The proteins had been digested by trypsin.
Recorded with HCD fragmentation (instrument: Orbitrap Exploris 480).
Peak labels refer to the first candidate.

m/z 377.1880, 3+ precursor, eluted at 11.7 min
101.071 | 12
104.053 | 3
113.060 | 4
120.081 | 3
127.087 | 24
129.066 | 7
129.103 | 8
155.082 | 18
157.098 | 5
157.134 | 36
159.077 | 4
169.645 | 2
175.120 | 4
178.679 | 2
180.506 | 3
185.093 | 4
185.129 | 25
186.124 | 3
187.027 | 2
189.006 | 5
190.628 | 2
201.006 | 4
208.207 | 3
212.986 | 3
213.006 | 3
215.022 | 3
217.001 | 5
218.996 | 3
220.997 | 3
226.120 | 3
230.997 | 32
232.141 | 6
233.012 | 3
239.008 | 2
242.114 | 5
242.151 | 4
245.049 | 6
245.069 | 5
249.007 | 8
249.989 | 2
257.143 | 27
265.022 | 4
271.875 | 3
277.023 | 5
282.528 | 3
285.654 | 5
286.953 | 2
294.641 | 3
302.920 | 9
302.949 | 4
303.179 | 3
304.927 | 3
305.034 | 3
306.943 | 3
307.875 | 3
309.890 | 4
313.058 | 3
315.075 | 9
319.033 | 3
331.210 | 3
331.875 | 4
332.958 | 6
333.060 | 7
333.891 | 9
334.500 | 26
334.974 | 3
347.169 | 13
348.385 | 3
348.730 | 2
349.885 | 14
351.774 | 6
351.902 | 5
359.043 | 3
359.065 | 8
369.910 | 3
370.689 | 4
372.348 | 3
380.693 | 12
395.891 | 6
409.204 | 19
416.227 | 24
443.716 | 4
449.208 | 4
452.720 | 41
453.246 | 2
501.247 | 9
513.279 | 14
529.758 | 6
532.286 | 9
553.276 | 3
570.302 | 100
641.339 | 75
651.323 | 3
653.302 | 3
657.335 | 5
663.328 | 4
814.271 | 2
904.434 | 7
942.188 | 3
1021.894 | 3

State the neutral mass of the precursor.
The calculation (m/z − 1.00728) × 3 returns 1128.542 Da.

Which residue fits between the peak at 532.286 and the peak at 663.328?
With a residue mass of 131.040, methionine (M) matches the gap of 131.042.

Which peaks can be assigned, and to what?
175.120 y1 +R; 232.141 y2 +G; 347.169 y3 +D; 532.286 y5 +GK; 663.328 y6 +M; 380.693 y7 2+ +P; 409.204 y8 2+ +G; 904.434 y9 +S; 452.720 y9 2+; 501.247 y10 2+ +P; 334.500 y10 3+; 529.758 y11 2+ +G; 129.066 b2 +AG; 226.120 b3 +P; 443.716 y9-H2O 2+; 101.071 a2; 104.053 Imm-M

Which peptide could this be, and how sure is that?
1. AGPSGPMGKDGR (high, 99%)